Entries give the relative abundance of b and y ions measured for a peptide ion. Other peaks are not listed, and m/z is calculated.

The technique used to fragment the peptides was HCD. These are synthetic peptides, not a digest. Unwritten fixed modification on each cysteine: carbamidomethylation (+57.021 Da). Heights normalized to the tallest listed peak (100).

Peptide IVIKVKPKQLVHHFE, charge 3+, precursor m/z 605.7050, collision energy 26
(801.978 100) (y13(2+))
(213.160 57) (b2)
(745.436 38) (y12(2+))
(692.464 34) (b12(2+))
(760.993 31) (b13(2+))
(295.129 29) (y2)
(681.388 28) (y11(2+))
(432.188 26) (y3)
(453.829 14) (b8(2+))
(567.806 13) (y9(2+))
(569.247 12) (y4)
(517.858 11) (b9(2+))
(631.854 10) (y10(2+))
(851.512 10) (y14(2+))
(454.339 9) (b4)
(574.400 9) (b10(2+))
(623.934 9) (b11(2+))
(781.399 9) (y6)
(148.060 8) (y1)
(553.407 8) (b5)
(668.315 8) (y5)
(326.244 7) (b3)
(1134.605 6) (y9)
(909.458 5) (y7)
(455.233 4) (y7(2+))
(341.255 3) (b6(2+))
(681.502 2) (b6)
(1034.708 2) (b9)
(391.203 1) (y6(2+))
(906.650 1) (b8)

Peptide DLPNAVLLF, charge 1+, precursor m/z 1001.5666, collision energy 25
(723.404 100) (b7)
(610.320 98) (b6)
(836.488 65) (b8)
(511.251 56) (b5)
(773.456 45) (y7)
(279.170 4) (y2)
(440.214 4) (b4)
(326.171 2) (b3)
(392.254 1) (y3)
(491.323 1) (y4)

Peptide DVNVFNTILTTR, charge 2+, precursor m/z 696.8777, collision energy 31
(965.541 100) (y8)
(329.146 65) (b3)
(818.473 42) (y7)
(215.103 30) (b2)
(1064.610 18) (y9)
(490.298 15) (y4)
(1178.653 15) (y10)
(428.214 14) (b4)
(704.430 14) (y6)
(377.214 11) (y3)
(603.382 9) (y5)
(276.167 6) (y2)
(175.119 3) (y1)

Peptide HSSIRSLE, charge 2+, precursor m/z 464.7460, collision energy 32
(791.426 100) (y7)
(704.394 47) (y6)
(225.098 21) (b2)
(391.219 6) (b7(2+))
(617.362 6) (y5)
(148.060 3) (y1)
(291.161 3) (b5(2+))
(334.677 3) (b6(2+))
(504.278 2) (y4)
(261.145 1) (y2)